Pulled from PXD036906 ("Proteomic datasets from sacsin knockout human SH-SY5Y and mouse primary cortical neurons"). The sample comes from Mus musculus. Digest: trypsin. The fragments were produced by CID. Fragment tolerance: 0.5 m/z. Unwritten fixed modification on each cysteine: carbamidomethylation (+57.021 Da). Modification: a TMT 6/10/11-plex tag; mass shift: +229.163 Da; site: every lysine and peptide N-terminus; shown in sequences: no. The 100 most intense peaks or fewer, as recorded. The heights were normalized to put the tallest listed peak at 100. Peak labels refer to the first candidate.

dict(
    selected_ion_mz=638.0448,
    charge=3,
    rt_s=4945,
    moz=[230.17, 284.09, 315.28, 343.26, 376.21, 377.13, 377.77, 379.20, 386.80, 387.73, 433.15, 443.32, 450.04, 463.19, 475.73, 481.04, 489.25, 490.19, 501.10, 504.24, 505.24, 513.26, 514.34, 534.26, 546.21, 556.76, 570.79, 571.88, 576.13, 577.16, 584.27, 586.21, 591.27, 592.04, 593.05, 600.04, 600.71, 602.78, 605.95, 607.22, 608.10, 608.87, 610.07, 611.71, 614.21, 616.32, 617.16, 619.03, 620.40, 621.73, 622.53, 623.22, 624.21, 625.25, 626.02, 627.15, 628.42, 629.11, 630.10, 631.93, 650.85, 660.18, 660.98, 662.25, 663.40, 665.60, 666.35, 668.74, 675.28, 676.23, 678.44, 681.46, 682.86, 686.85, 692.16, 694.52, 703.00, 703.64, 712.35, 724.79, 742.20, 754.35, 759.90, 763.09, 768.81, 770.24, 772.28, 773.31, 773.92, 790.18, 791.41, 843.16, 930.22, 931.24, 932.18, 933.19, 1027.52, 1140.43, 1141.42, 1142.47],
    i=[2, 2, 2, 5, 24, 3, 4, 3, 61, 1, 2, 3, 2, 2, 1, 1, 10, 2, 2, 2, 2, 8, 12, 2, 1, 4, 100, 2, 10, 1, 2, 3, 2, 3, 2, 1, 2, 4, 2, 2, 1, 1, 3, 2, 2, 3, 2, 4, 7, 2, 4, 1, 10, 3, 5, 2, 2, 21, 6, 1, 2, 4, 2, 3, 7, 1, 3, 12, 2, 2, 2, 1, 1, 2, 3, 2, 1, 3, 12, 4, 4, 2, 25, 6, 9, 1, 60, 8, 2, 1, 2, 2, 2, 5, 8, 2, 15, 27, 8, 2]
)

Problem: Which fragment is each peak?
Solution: {"376.21": "y1", "489.25": "y2", "576.13": "y3", "675.28": "y4", "772.28": "y5", "386.80": "y5^2", "443.32": "y6^2", "343.26": "b1", "607.22": "b3", "1027.52": "b6", "514.34": "b6^2", "1140.43": "b7", "570.79": "b7^2", "668.74": "b9^2", "712.35": "b10^2", "768.81": "b11^2", "759.90": "b11-H2O^2", "377.13": "y1+i", "490.19": "y2+i", "577.16": "y3+i", "773.31": "y5+i", "1141.42": "b7+i"}

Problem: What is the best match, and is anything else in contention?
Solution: LYTYEQIPVSLK
Confidence: secure

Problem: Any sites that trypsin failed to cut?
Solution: No site was missed.